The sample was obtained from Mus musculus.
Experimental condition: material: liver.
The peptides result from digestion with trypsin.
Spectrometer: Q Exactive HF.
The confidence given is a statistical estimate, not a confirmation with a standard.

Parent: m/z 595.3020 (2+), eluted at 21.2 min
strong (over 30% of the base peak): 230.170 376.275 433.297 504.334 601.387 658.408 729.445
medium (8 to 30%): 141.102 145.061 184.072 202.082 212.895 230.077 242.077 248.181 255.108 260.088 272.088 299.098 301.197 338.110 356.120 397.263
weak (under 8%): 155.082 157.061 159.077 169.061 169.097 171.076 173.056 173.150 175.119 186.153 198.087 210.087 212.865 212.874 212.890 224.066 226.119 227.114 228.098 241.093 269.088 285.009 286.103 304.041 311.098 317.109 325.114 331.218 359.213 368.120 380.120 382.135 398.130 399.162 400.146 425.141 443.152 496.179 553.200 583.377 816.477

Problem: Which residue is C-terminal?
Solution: Lysine, written K.

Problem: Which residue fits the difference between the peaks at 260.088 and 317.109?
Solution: The separation is 57.021, consistent with glycine (G) at residue mass 57.021.

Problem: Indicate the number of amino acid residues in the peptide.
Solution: 12 residues long.

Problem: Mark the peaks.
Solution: 658.408 (y5), 601.387 (y4), 433.297 (y2), 230.170 (cleaved tag), 504.334 (y3), 729.445 (y6), 376.275 (y1), 184.072 (internal GGS-H2O), 145.061 (b2), 299.098 (b4-H2O), 230.077 (internal GDG), 356.120 (b5-H2O), 260.088 (b3), 202.082 (internal GGS), 242.077 (b3-H2O), 141.102 (internal PA-CO), 226.119 (internal AGP), 155.082 (internal GP), 173.056 (internal GD), 317.109 (b4), 816.477 (y7), 583.377 (y4-H2O), 159.077 (internal SA), 443.152 (b6-H2O), 169.097 (internal PA)

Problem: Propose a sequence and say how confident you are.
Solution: SGDGGSAGPAGK(+229.16)
Confidence: firm

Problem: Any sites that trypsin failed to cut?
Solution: Missed cleavages: none.

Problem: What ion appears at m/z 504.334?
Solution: The ion at m/z 504.334 is y3, corresponding to the last 3 residues (AGK), charge 1+.